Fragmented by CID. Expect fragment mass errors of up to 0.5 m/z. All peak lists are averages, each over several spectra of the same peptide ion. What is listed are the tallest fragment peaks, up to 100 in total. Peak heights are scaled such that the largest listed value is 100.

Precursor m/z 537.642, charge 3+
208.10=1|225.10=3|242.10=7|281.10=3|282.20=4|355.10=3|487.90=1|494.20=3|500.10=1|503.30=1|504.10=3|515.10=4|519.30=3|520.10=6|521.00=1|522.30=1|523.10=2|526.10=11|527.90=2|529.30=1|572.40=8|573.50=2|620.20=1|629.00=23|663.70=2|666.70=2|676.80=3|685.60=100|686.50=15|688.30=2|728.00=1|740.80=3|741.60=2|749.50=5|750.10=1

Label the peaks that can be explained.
{"629.00": "y11^2+", "685.60": "y12^2+", "749.50": "y13^2+", "242.10": "b2", "355.10": "b3", "526.10": "b9^2+", "225.10": "b2-NH3"}

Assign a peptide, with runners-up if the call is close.
IKLEKEHGDTLISK
How sure: 99%

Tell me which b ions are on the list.
b2, b3 and b9.

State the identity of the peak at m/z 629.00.
The peak at m/z 629.00 is assigned to y11^2+, which represents the last 11 residues (EKEHGDTLISK), charge 2+.